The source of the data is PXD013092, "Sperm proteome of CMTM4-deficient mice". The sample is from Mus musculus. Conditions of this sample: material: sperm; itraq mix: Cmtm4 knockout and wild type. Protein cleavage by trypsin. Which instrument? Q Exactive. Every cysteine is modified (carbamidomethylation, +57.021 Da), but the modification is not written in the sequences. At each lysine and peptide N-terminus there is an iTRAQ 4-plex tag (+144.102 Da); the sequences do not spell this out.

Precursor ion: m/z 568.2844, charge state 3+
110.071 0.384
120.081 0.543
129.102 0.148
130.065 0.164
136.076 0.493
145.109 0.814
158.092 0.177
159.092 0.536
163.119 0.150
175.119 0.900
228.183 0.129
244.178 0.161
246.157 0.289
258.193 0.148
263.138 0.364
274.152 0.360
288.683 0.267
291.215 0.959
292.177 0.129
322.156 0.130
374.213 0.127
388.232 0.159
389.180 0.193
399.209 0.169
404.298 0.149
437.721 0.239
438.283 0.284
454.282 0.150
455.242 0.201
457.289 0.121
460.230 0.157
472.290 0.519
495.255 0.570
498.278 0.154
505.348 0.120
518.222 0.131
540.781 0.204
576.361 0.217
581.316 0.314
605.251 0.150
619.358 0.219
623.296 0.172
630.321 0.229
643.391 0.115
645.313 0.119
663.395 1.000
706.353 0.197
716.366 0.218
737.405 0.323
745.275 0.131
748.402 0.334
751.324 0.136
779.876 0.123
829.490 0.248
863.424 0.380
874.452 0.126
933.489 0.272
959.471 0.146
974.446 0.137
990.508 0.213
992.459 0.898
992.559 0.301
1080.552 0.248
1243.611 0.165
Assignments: 175.12: y1; 576.36: y3; 288.68: y3++; 933.49: y7; 1080.55: y8; 540.78: y8++; 1243.61: y9; 274.15: b1; 460.23: b2; 623.30: b3; 158.09: y1-NH3; 706.35: y10-H2O++; 246.16: a1; 120.08: immonium F; 136.08: immonium Y; 159.09: immonium W; 145.11: whole tag
Rank 1: EWYFGNADKER, probability 0.99
Molecular formula: C72[13C]6H111N19[15N]2O22 | Calculated monoisotopic mass: 1701.8355 Da | Explained intensity: 33% | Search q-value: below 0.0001 | Organism: Mus musculus | Precursor neutral mass: 1701.831 Da